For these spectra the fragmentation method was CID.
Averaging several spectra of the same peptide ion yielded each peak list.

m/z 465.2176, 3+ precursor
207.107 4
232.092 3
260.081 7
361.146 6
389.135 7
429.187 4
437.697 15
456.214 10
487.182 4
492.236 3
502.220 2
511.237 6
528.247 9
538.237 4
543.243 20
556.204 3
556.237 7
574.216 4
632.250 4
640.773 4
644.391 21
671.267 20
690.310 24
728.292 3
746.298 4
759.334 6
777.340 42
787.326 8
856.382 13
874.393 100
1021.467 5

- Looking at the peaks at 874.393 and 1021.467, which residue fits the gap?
  Peak-to-peak difference 147.074; matches phenylalanine (F), residue mass 147.068.

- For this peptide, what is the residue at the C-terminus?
  That is lysine (K).

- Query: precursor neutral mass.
  Subtract 1.00728 from the m/z and multiply the result by 3: 1392.631 Da.

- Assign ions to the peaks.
  260.081 -> int. DGS; 429.187 -> y8-NH3++; 437.697 -> y8++; 456.214 -> y4; 487.182 -> int. FSHD; 502.220 -> b5-H2O; 511.237 -> y9++; 538.237 -> b10++; 543.243 -> y5; 556.237 -> int. PSFSH; 632.250 -> y12-NH3++; 640.773 -> y12++; 671.267 -> int. PSFSHD; 690.310 -> y6; 759.334 -> y7-H2O; 777.340 -> y7; 856.382 -> y8-H2O; 874.393 -> y8; 1021.467 -> y9

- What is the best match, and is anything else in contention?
  IDGSFPSFSHDGK
Assignment confidence: 99%

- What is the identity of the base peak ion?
  m/z 874.393 corresponds to y8, i.e. the last 8 residues (PSFSHDGK), charge 1+.

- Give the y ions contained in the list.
  y4, y5, y6, y7, y8, y9 and y12.